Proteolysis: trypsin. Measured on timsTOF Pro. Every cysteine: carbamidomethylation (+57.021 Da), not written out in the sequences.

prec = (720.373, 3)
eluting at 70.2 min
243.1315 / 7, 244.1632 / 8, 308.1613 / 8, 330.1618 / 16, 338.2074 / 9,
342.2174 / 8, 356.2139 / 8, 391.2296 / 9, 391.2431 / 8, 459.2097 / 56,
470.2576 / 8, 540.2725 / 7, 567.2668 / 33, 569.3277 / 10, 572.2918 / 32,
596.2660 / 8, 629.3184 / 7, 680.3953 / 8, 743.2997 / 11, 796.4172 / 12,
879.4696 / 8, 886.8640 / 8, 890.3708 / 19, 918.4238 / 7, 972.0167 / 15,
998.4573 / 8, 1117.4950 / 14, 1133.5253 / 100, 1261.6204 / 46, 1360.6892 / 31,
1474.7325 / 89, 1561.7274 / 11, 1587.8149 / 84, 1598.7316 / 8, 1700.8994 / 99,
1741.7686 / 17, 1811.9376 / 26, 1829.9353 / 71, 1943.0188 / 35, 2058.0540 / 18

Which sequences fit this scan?
TDLEIINVKPQEECVFPK, almost certain

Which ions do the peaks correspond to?
1133.5253 [y9]; 1700.8994 [y14]; 1474.7325 [y12]; 1587.8149 [y13]; 1829.9353 [y15]; 459.2097 [b4]; 1261.6204 [y10]; 1943.0188 [y16]; 567.2668 [y9++]; 572.2918 [b5]; 1360.6892 [y11]; 1811.9376 [y15-H2O]; 2058.0540 [y17]; 330.1618 [b3]; 972.0167 [y16++]; 743.2997 [int PQEECV]; 338.2074 [int LEI-H2O]; 391.2296 [y3]; 244.1632 [y2]; 470.2576 [int EIIN]; 356.2139 [int LEI]; 243.1315 [int LE]

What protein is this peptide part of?
Integrin alpha-E-like (LOC109053128, A0A9Q9Y0M1, Cyprinus carpio), residues 794 to 811.

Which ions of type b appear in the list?
b3, b4 and b5.